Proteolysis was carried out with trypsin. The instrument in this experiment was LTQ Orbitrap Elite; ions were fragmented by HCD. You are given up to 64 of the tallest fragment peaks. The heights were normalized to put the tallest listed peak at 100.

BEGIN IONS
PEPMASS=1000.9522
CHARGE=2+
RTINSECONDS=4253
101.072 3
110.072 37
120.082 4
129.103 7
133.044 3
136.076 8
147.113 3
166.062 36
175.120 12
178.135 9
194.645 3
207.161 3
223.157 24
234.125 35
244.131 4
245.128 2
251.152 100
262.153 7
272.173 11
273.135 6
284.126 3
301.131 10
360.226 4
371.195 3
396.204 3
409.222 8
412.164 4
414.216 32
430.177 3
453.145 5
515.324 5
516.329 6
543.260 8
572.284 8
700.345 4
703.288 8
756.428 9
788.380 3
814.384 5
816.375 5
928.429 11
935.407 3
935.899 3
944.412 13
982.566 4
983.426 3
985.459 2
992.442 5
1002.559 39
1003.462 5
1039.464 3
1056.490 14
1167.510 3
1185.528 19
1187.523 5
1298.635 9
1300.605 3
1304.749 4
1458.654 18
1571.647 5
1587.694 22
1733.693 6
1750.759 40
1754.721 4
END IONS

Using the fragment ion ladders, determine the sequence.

The neutral mass is 1999.890 Da for the 2+ precursor at m/z 1000.9522.

y series | from C-terminus | start H2O + H+ (19.018):
y1 175.120: +156.102 = R
y2 262.153: +87.033 = S
y3 409.222: +147.069 = F
y4 572.284: +163.062 = Y
y5 700.345: +128.061 = Q
y6 814.384: +114.039 = N
y7 928.429: +114.045 = N
y8 1056.490: +128.061 = Q
y9 1185.528: +129.038 = E
y11 1458.654: +273.126 = perhaps C(+57.02) + L/I, or S + W (order unknown)
y12 1587.694: +129.040 = E
y13 1750.759: +163.065 = Y
Step from the last y ion to MH+: 250.14 = perhaps H + L/I (order unknown)

b ladder from the N-terminus, baseline proton = 1.007:
b2 251.152: +250.145 = perhaps H + L/I (order unknown)
b3 414.216: +163.064 = Y
b4 543.260: +129.044 = E
b5 703.288: +160.028 = C(+57.02)
b6 816.375: +113.087 = L/I
b? 1187.523: +371.148 = a gap, left open

Putting the steps together: (250.145 Da)YEC[+57.0215]LEQNNQYFSR. This is not a full sequence. Any L could be I.

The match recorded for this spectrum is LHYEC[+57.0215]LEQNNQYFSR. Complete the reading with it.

Gap 250.145 -> LH (250.143)
Its calculated mass is 1999.885 Da, and the precursor gives 1999.890.

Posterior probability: 0.99
Peak labels:
101.072  imm(Q)
110.072  imm(H)
120.082  imm(F)
133.044  imm(C(cam))
136.076  imm(Y)
175.120  y1
223.157  a2
245.128  y2-NH3
251.152  b2
262.153  y2
273.135  int HY-CO
301.131  int HY
371.195  int LEQ
396.204  b3-H2O
409.222  y3
412.164  int HYE-H2O
414.216  b3
430.177  int HYE
453.145  int YEC[+57.0215]
543.260  b4
572.284  y4
700.345  y5
703.288  b5
788.380  a6
814.384  y6
816.375  b6
928.429  y7
935.407  y14-H2O++
935.899  y14-NH3++
944.412  y14++
992.442  precursor-NH3++
1039.464  y8-NH3
1056.490  y8
1185.528  y9
1187.523  b9
1458.654  y11
1587.694  y12
1750.759  y13